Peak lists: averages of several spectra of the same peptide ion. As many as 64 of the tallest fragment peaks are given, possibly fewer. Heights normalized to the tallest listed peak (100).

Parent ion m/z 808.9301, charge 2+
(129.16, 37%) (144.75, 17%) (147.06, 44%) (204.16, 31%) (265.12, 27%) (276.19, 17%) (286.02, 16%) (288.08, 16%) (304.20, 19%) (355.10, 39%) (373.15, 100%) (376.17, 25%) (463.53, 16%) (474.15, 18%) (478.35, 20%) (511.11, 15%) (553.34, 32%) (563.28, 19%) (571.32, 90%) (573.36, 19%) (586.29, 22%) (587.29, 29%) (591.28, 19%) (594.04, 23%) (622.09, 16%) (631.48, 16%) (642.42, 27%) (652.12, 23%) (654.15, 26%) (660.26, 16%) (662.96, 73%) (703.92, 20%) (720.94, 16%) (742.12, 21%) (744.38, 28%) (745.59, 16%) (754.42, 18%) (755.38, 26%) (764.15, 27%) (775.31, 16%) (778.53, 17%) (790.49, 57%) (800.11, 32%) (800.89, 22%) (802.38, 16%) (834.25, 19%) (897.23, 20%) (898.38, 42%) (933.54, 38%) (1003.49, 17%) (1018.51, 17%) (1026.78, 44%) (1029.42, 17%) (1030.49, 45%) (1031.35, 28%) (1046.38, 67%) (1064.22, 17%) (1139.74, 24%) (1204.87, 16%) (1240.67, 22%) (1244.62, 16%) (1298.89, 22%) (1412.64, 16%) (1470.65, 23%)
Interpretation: YEGQIKDVLPTPEK - confident, 99%
PTMs: none; Intensity explained: 46%; Source protein: Macrolide export protein MacA (macA, P75830); Protein's organism: Escherichia coli
Matched peaks:
(129.16, 37%) [y1-18] (144.75, 17%) [?] (147.06, 44%) [y1] (204.16, 31%) [?] (265.12, 27%) [a2] (276.19, 17%) [y2] (286.02, 16%) [?] (288.08, 16%) [?] (304.20, 19%) [?] (355.10, 39%) [?] (373.15, 100%) [y3] (376.17, 25%) [?] (463.53, 16%) [?] (474.15, 18%) [y4] (478.35, 20%) [b4] (511.11, 15%) [?] (553.34, 32%) [?] (563.28, 19%) [a5] (571.32, 90%) [y5] (573.36, 19%) [b5-18] (586.29, 22%) [?] (587.29, 29%) [?] (591.28, 19%) [b5] (594.04, 23%) [?] (622.09, 16%) [?] (631.48, 16%) [?] (642.42, 27%) [?] (652.12, 23%) [?] (654.15, 26%) [?] (660.26, 16%) [?] (662.96, 73%) [y12^2] (703.92, 20%) [?] (720.94, 16%) [?] (742.12, 21%) [?] (744.38, 28%) [?] (745.59, 16%) [?] (754.42, 18%) [?] (755.38, 26%) [?] (764.15, 27%) [?] (775.31, 16%) [?] (778.53, 17%) [?] (790.49, 57%) [?] (800.11, 32%) [parent-18^2] (800.89, 22%) [?] (802.38, 16%) [?] (834.25, 19%) [b7] (897.23, 20%) [?] (898.38, 42%) [y8] (933.54, 38%) [b8] (1003.49, 17%) [?] (1018.51, 17%) [?] (1026.78, 44%) [y9] (1029.42, 17%) [b9-17] (1030.49, 45%) [?] (1031.35, 28%) [?] (1046.38, 67%) [b9] (1064.22, 17%) [?] (1139.74, 24%) [y10] (1204.87, 16%) [?] (1240.67, 22%) [?] (1244.62, 16%) [b11] (1298.89, 22%) [?] (1412.64, 16%) [?] (1470.65, 23%) [b13]

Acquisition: The sample was sourced from Escherichia coli. The fragmentation method was HCD. Fragments were measured at unit resolution, so match them within 0.5 m/z.